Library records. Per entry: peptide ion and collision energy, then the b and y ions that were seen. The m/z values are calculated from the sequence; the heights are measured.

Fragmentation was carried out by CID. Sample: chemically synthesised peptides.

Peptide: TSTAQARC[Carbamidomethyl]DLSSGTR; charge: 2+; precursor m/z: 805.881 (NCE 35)
-----
Masse 276.167, Int. 1 [y2+]
Masse 333.188, Int. 3 [y3+]
Masse 361.172, Int. 2 [b4+]
Masse 420.220, Int. 4 [y4+]
Masse 489.230, Int. 2 [b5+]
Masse 507.252, Int. 9 [y5+]
Masse 560.267, Int. 1 [b6+]
Masse 561.770, Int. 4 [y10++]
Masse 620.336, Int. 100 [y6+]
Masse 625.799, Int. 2 [y11++]
Masse 661.318, Int. 4 [y12++]
Masse 711.841, Int. 3 [y13++]
Masse 716.369, Int. 7 [b7+]
Masse 718.825, Int. 3 [b14++]
Masse 735.363, Int. 5 [y7+]
Masse 755.357, Int. 5 [y14++]
Masse 876.399, Int. 3 [b8+]
Masse 895.394, Int. 17 [y8+]
Masse 991.426, Int. 100 [b9+]
Masse 1104.510, Int. 7 [b10+]
Masse 1122.532, Int. 2 [y10+]
Masse 1191.542, Int. 6 [b11+]
Masse 1278.574, Int. 4 [b12+]
Masse 1335.596, Int. 3 [b13+]
Masse 1436.643, Int. 6 [b14+]
-----

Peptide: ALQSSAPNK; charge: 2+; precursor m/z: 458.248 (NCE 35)
-----
Masse 147.113, Int. 4 [y1+]
Masse 185.128, Int. 22 [b2+]
Masse 215.126, Int. 1 [y4++]
Masse 258.642, Int. 2 [y5++]
Masse 261.156, Int. 2 [y2+]
Masse 313.187, Int. 15 [b3+]
Masse 358.208, Int. 25 [y3+]
Masse 366.188, Int. 100 [y7++]
Masse 400.219, Int. 14 [b4+]
Masse 422.730, Int. 15 [y8++]
Masse 429.246, Int. 22 [y4+]
Masse 487.251, Int. 6 [b5+]
Masse 516.278, Int. 14 [y5+]
Masse 558.288, Int. 14 [b6+]
Masse 603.310, Int. 60 [y6+]
Masse 655.341, Int. 3 [b7+]
Masse 731.368, Int. 56 [y7+]
Masse 769.384, Int. 8 [b8+]
-----

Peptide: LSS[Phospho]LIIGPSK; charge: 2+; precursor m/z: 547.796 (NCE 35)
-----
Masse 201.123, Int. 11 [b2+]
Masse 234.145, Int. 2 [y2+]
Masse 307.697, Int. 1 [y6++]
Masse 331.198, Int. 13 [y3+]
Masse 368.122, Int. 4 [b3+]
Masse 388.219, Int. 100 [y4+]
Masse 447.738, Int. 2 [y8++]
Masse 481.206, Int. 3 [b4+]
Masse 491.254, Int. 5 [y9++]
Masse 501.303, Int. 70 [y5+]
Masse 594.290, Int. 17 [b5+]
Masse 614.387, Int. 30 [y6+]
Masse 707.374, Int. 7 [b6+]
Masse 727.471, Int. 10 [y7+]
Masse 764.395, Int. 2 [b7+]
Masse 894.470, Int. 20 [y8+]
Masse 981.502, Int. 8 [y9+]
-----

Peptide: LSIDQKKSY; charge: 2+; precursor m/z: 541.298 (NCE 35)
-----
Masse 182.081, Int. 9 [y1+]
Masse 201.123, Int. 14 [b2+]
Masse 269.113, Int. 24 [y2+]
Masse 314.207, Int. 2 [b3+]
Masse 327.184, Int. 7 [y5++]
Masse 343.198, Int. 3 [b6++]
Masse 384.698, Int. 20 [y6++]
Masse 397.208, Int. 16 [y3+]
Masse 407.245, Int. 10 [b7++]
Masse 429.234, Int. 19 [b4+]
Masse 441.240, Int. 70 [y7++]
Masse 450.761, Int. 54 [b8++]
Masse 484.756, Int. 100 [y8++]
Masse 525.303, Int. 13 [y4+]
Masse 557.293, Int. 7 [b5+]
Masse 653.362, Int. 27 [y5+]
Masse 685.388, Int. 9 [b6+]
Masse 768.389, Int. 50 [y6+]
Masse 813.483, Int. 34 [b7+]
Masse 881.473, Int. 20 [y7+]
Masse 900.515, Int. 4 [b8+]
Masse 968.505, Int. 7 [y8+]
-----

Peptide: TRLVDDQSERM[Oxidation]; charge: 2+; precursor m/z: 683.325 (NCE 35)
-----
Masse 258.156, Int. 6 [b2+]
Masse 322.154, Int. 3 [y2+]
Masse 451.197, Int. 2 [y3+]
Masse 458.230, Int. 1 [b8++]
Masse 470.309, Int. 5 [b4+]
Masse 538.229, Int. 2 [y4+]
Masse 554.751, Int. 2 [y9++]
Masse 585.336, Int. 100 [b5+]
Masse 600.802, Int. 21 [b10++]
Masse 632.801, Int. 3 [y10++]
Masse 666.288, Int. 56 [y5+]
Masse 700.362, Int. 82 [b6+]
Masse 781.315, Int. 52 [y6+]
Masse 828.421, Int. 5 [b7+]
Masse 896.341, Int. 7 [y7+]
Masse 915.453, Int. 4 [b8+]
Masse 995.410, Int. 3 [y8+]
Masse 1044.496, Int. 20 [b9+]
Masse 1108.494, Int. 6 [y9+]
-----

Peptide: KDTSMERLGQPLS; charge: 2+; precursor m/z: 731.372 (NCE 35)
-----
Masse 244.129, Int. 2 [b2+]
Masse 316.187, Int. 15 [y3+]
Masse 563.249, Int. 2 [b5+]
Masse 573.782, Int. 12 [b10++]
Masse 614.351, Int. 6 [y6+]
Masse 622.309, Int. 9 [b11++]
Masse 667.324, Int. 5 [y12++]
Masse 678.851, Int. 100 [b12++]
Masse 692.292, Int. 4 [b6+]
Masse 770.452, Int. 7 [y7+]
Masse 848.393, Int. 4 [b7+]
Masse 899.495, Int. 6 [y8+]
Masse 961.477, Int. 8 [b8+]
Masse 1018.499, Int. 7 [b9+]
Masse 1030.535, Int. 3 [y9+]
Masse 1117.567, Int. 4 [y10+]
Masse 1146.557, Int. 40 [b10+]
Masse 1218.615, Int. 11 [y11+]
Masse 1333.642, Int. 13 [y12+]
-----

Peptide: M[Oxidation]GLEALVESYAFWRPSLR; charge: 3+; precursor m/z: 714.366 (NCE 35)
-----
Masse 314.698, Int. 2 [y5++]
Masse 318.148, Int. 11 [b3+]
Masse 447.191, Int. 5 [b4+]
Masse 472.288, Int. 2 [y4+]
Masse 481.272, Int. 3 [y7++]
Masse 516.791, Int. 3 [y8++]
Masse 518.228, Int. 5 [b5+]
Masse 598.322, Int. 6 [y9++]
Masse 628.389, Int. 3 [y5+]
Masse 631.312, Int. 9 [b6+]
Masse 641.838, Int. 14 [y10++]
Masse 706.359, Int. 31 [y11++]
Masse 730.380, Int. 3 [b7+]
Masse 755.894, Int. 51 [y12++]
Masse 812.436, Int. 46 [y13++]
Masse 835.406, Int. 2 [b14++]
Masse 847.954, Int. 57 [y14++]
Masse 859.423, Int. 3 [b8+]
Masse 883.932, Int. 2 [b15++]
Masse 912.476, Int. 100 [y15++]
Masse 946.455, Int. 2 [b9+]
Masse 969.018, Int. 16 [y16++]
Masse 997.528, Int. 9 [y17++]
-----

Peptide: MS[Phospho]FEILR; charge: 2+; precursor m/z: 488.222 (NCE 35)
-----
Masse 175.119, Int. 52 [y1+]
Masse 265.668, Int. 1 [y4++]
Masse 288.203, Int. 65 [y2+]
Masse 299.046, Int. 50 [b2+]
Masse 339.203, Int. 18 [y5++]
Masse 401.287, Int. 86 [y3+]
Masse 422.702, Int. 17 [y6++]
Masse 446.115, Int. 33 [b3+]
Masse 530.330, Int. 64 [y4+]
Masse 575.157, Int. 28 [b4+]
Masse 677.398, Int. 100 [y5+]
Masse 688.241, Int. 30 [b5+]
Masse 801.325, Int. 21 [b6+]
Masse 844.396, Int. 54 [y6+]
-----

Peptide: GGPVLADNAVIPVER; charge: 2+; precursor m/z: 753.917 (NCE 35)
-----
Masse 304.162, Int. 1 [y2+]
Masse 311.171, Int. 1 [b4+]
Masse 424.255, Int. 4 [b5+]
Masse 495.293, Int. 4 [b6+]
Masse 500.283, Int. 100 [y4+]
Masse 610.320, Int. 2 [b7+]
Masse 613.367, Int. 25 [y5+]
Masse 696.896, Int. 4 [y13++]
Masse 712.435, Int. 11 [y6+]
Masse 783.472, Int. 4 [y7+]
Masse 795.400, Int. 4 [b9+]
Masse 894.468, Int. 14 [b10+]
Masse 897.515, Int. 5 [y8+]
Masse 1007.552, Int. 57 [b11+]
Masse 1012.542, Int. 9 [y9+]
Masse 1083.579, Int. 14 [y10+]
Masse 1196.663, Int. 5 [y11+]
Masse 1203.673, Int. 2 [b13+]
Masse 1332.716, Int. 1 [b14+]
-----

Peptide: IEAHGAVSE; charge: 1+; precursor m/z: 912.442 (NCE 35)
-----
Masse 451.230, Int. 6 [b4+]
Masse 462.219, Int. 2 [y5+]
Masse 508.251, Int. 5 [b5+]
Masse 579.289, Int. 28 [b6+]
Masse 599.278, Int. 15 [y6+]
Masse 670.315, Int. 29 [y7+]
Masse 678.357, Int. 100 [b7+]
Masse 765.389, Int. 21 [b8+]
Masse 799.358, Int. 2 [y8+]
-----